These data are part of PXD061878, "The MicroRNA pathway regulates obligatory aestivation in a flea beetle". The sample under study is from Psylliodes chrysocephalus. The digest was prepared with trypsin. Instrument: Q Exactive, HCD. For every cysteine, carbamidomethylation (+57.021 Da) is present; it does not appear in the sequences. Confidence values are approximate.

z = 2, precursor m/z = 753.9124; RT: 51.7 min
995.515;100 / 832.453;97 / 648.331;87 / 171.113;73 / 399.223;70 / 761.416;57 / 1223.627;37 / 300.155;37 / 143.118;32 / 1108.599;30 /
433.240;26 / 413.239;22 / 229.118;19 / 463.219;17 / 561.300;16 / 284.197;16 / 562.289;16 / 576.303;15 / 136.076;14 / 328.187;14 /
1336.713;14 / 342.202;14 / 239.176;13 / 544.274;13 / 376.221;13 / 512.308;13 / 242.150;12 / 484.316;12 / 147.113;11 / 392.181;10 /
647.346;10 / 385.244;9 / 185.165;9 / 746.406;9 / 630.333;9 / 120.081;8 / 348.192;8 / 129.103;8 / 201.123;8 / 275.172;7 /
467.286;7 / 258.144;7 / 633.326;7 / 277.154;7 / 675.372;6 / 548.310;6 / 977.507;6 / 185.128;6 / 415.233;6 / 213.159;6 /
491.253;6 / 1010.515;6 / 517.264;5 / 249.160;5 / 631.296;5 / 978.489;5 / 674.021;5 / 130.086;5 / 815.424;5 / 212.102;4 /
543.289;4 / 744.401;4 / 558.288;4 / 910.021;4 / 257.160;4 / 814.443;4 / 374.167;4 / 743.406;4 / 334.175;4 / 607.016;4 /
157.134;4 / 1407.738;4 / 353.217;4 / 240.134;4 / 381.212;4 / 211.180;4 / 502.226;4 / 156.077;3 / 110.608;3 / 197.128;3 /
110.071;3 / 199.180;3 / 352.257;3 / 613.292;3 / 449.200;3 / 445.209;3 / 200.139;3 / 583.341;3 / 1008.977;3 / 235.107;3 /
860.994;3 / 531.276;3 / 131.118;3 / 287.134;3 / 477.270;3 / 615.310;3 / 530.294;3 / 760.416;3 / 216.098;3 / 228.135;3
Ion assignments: y(9) = 995.52; y(8) = 832.45; y(6) = 648.33; b(2) = 171.11; b(4) = 399.22; y(7) = 761.42; y(11) = 1223.63; internal ALD = 300.16; a(2) = 143.12; y(10) = 1108.60; y(4) = 433.24; internal ALDL = 413.24; internal LD = 229.12; internal DLYA = 463.22; y(5) = 561.30; b(3) = 284.20; immonium Y = 136.08; y(12) = 1336.71; internal LDL = 342.20; y(5)-NH3 = 544.27; y(3) = 376.22; b(5) = 512.31; a(5) = 484.32; y(1) = 147.11; internal DLY = 392.18; b(7) = 746.41; internal LYA = 348.19; y(1)-H2O = 129.10; internal IS = 201.12; y(2) = 275.17; y(2)-NH3 = 258.14; internal LY = 277.15; b(6) = 675.37; y(9)-H2O = 977.51; internal AL = 185.13; y(4)-H2O = 415.23; internal LY-CO = 249.16; y(9)-NH3 = 978.49; y(1)-NH3 = 130.09; y(8)-NH3 = 815.42; y(5)-H2O = 543.29; y(2)-H2O = 257.16; y(8)-H2O = 814.44; internal SQGT = 374.17; y(7)-H2O = 743.41; internal AL-CO = 157.13; y(13) = 1407.74; y(7)²⁺ = 381.21; internal YA = 235.11; internal QGT = 287.13; internal SQ = 216.10
Best hit: VALDLYAISQGTQK (99%)
Mods: none
Chemical formula: C67H111N17O22
Theoretical neutral mass: 1505.8090 Da
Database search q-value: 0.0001
From protein: Flocculation protein FLO11 (PSYICH_LOCUS15343, A0A9P0GNT6)
Position in protein: 421-434
Observed mass: 1505.810 Da
Order taken from the database: none